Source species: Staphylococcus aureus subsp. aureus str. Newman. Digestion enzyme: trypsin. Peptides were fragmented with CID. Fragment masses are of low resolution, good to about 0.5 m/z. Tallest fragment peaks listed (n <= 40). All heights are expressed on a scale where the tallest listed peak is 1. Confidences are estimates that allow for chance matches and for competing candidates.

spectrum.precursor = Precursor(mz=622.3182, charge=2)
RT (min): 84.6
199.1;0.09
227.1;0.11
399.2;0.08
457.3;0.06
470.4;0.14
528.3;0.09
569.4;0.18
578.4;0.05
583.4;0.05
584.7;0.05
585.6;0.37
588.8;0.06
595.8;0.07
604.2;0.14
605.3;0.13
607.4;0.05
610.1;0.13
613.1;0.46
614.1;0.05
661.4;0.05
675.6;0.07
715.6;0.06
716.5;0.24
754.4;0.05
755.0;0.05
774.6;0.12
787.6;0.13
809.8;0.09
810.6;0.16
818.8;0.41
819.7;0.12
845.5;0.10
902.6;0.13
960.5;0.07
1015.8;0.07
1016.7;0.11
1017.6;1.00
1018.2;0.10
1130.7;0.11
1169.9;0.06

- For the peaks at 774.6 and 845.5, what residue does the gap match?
  The match is alanine (A): gap 70.9, residue mass 71.0.

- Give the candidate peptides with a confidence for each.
  ILDDAFVADEK(+8.01), confident

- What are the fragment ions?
  y3 399.2 | y4 470.4 | y5 569.4 | y6 716.5 | y7 787.6 | y8 902.6 | y9 1017.6 | y10 1130.7 | b2 227.1 | b4 457.3 | b5 528.3 | b6 675.6 | b7 774.6 | b8 845.5 | b9 960.5 | a2 199.1 | parent-H2O(2+) 613.1

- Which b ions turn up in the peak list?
  b2, b4, b5, b6, b7, b8 and b9.

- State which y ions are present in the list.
  y3, y4, y5, y6, y7, y8, y9 and y10.